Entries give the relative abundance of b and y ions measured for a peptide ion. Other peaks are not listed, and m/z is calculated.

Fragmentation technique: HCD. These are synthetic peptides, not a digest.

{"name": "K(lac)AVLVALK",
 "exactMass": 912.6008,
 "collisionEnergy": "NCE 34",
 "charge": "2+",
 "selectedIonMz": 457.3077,
 "mzs": [147.1128, 260.1969, 272.1605, 331.2340, 371.2289, 430.3024, 484.3130, 543.3865, 583.3813, 642.4549, 654.4185, 713.4920],
 "intensities": [715, 425, 670, 766, 819, 412, 226, 470, 132, 999, 65, 807],
 "ann": ["y1", "y2", "b2", "y3", "b3", "y4", "b4", "y5", "b5", "y6", "b6", "y7"]}

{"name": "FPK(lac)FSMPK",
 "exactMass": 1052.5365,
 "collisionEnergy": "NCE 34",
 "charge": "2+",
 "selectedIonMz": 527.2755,
 "mzs": [147.1128, 244.1656, 245.1284, 445.2445, 453.7413, 462.2381, 609.3065, 679.3450, 809.4226, 906.4753],
 "intensities": [368, 778, 142, 313, 999, 58, 241, 40, 319, 222],
 "ann": ["y1", "y2", "b2", "b3", "y7^2", "y4", "y5", "b5", "y6", "y7"]}

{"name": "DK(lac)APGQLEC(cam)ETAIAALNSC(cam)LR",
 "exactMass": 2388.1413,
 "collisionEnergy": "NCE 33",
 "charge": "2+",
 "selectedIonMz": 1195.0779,
 "mzs": [175.1190, 288.2030, 316.1503, 387.1874, 1037.5065, 1189.6357],
 "intensities": [999, 180, 254, 371, 51, 42],
 "ann": ["y1", "y2", "b2", "b3", "y19^2", "y11"]}

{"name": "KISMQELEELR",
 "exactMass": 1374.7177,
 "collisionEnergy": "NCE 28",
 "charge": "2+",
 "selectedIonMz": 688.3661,
 "mzs": [175.1190, 242.1863, 288.2030, 329.2183, 417.2456, 460.2588, 524.2606, 546.2882, 588.3174, 624.3187, 659.3723, 717.3600, 788.4149, 830.4440, 916.4734, 959.4866, 1047.5139, 1088.5293, 1134.5459, 1201.6133, 1247.6300],
 "intensities": [110, 210, 300, 60, 80, 50, 20, 90, 30, 30, 130, 40, 180, 20, 210, 20, 140, 90, 999, 20, 240],
 "ann": ["y1", "b2", "y2", "b3", "y3", "b4", "y8^2", "y4", "b5", "y10^2", "y5", "b6", "y6", "b7", "y7", "b8", "y8", "b9", "y9", "b10", "y10"]}

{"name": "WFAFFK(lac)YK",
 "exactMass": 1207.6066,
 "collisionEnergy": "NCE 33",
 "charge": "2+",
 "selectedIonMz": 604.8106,
 "mzs": [147.1128, 310.1761, 329.1840, 334.1550, 405.1921, 510.2922, 657.3607, 804.4291, 875.4662, 1022.5346],
 "intensities": [249, 250, 107, 191, 121, 421, 424, 324, 999, 524],
 "ann": ["y1", "y2", "y4^2", "b2", "b3", "y3", "y4", "y5", "y6", "y7"]}

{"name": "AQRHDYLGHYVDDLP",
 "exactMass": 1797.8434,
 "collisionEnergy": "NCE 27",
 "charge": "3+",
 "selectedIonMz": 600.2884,
 "mzs": [116.0706, 229.1547, 539.7625, 608.2899, 621.2941, 670.8284, 728.3419, 771.3533, 785.8553, 842.3973, 884.4373, 941.4588, 1078.5177],
 "intensities": [569, 10, 80, 30, 110, 80, 80, 10, 999, 350, 30, 20, 20],
 "ann": ["y1", "y2", "b9^2", "b5", "b10^2", "b11^2", "b12^2", "b6", "b13^2", "b14^2", "b7", "b8", "b9"]}

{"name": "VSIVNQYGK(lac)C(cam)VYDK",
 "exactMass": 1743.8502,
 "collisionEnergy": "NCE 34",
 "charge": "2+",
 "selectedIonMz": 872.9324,
 "mzs": [147.1128, 187.1077, 262.1397, 300.1918, 399.2602, 425.2031, 524.2715, 941.4397],
 "intensities": [999, 436, 499, 499, 187, 672, 245, 190],
 "ann": ["y1", "b2", "y2", "b3", "b4", "y3", "y4", "y7"]}

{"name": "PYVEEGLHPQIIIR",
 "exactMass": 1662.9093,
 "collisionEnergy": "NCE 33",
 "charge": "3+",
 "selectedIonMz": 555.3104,
 "mzs": [175.1190, 261.1234, 288.2030, 360.1918, 370.2449, 401.2871, 438.7743, 463.2243, 489.2344, 495.3164, 514.3712, 523.8271, 575.7800, 588.3484, 642.4297, 652.8697, 675.2985, 702.4039, 739.4825, 783.9355, 788.3825, 876.5414, 925.4414, 989.6255, 1046.6470, 1175.6896, 1304.7321],
 "intensities": [173, 282, 34, 48, 136, 52, 137, 16, 22, 12, 84, 93, 14, 114, 89, 194, 14, 338, 999, 179, 18, 219, 23, 27, 76, 66, 63],
 "ann": ["y1", "b2", "y2", "b3", "y6^2", "y3", "y7^2", "b8^2", "b4", "y8^2", "y4", "y9^2", "b10^2", "y10^2", "y5", "y11^2", "b6", "y12^2", "y6", "y13^2", "b7", "y7", "b8", "y8", "y9", "y10", "y11"]}

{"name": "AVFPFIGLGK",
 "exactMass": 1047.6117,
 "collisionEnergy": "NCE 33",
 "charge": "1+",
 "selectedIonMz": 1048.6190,
 "mzs": [171.1128, 204.1343, 317.2183, 318.1812, 374.2398, 415.2340, 487.3239, 562.3024, 634.3923, 675.3865, 731.4450, 732.4079, 845.4920, 878.5134, 902.5134],
 "intensities": [70, 120, 80, 140, 559, 360, 380, 200, 60, 120, 999, 170, 70, 350, 30],
 "ann": ["b2", "y2", "y3", "b3", "y4", "b4", "y5", "b5", "y6", "b6", "y7", "b7", "b8", "y8", "b9"]}

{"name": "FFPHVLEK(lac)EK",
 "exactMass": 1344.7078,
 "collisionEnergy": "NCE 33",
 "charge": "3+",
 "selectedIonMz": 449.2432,
 "mzs": [147.1128, 276.1554, 295.1441, 476.2715, 477.7664, 526.2928, 605.3141, 718.3981, 817.4666, 954.5255],
 "intensities": [322, 104, 95, 445, 999, 447, 351, 937, 910, 155],
 "ann": ["y1", "y2", "b2", "y3", "y7^2", "y8^2", "y4", "y5", "y6", "y7"]}

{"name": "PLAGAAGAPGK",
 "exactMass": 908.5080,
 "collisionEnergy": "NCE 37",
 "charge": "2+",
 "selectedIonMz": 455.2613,
 "mzs": [147.1128, 204.1343, 211.1441, 282.1812, 301.1870, 339.2027, 372.2242, 410.2398, 429.2456, 500.2827, 538.2984, 571.3198, 628.3413, 699.3784, 812.4625],
 "intensities": [80, 150, 220, 50, 999, 50, 70, 30, 70, 60, 20, 20, 70, 120, 40],
 "ann": ["y1", "y2", "b2", "b3", "y3", "b4", "y4", "b5", "y5", "y6", "b7", "y7", "y8", "y9", "y10"]}

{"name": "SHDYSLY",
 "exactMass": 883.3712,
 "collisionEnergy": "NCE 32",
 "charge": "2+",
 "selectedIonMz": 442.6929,
 "mzs": [182.0812, 225.0982, 295.1652, 340.1252, 503.1885, 590.2205, 703.3046],
 "intensities": [999, 599, 50, 529, 220, 320, 70],
 "ann": ["y1", "b2", "y2", "b3", "b4", "b5", "b6"]}

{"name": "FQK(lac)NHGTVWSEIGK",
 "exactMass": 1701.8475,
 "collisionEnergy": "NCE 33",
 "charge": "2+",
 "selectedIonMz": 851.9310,
 "mzs": [147.1128, 204.1343, 276.1343, 317.2183, 446.2609, 476.2504, 533.2930, 557.2880, 585.7881, 629.3042, 714.3675, 719.3723, 727.3522, 784.3737, 885.4213, 919.4883, 976.5098, 984.4897, 1113.5687, 1170.5691, 1227.6117, 1386.6437],
 "intensities": [364, 999, 244, 451, 94, 282, 277, 82, 109, 134, 115, 189, 196, 103, 207, 114, 260, 418, 213, 201, 134, 417],
 "ann": ["y1", "y2", "b2", "y3", "y4", "b3", "y5", "y10^2", "b9^2", "b10^2", "y12^2", "y6", "b5", "b6", "b7", "y8", "y9", "b8", "y10", "b9", "y11", "b11"]}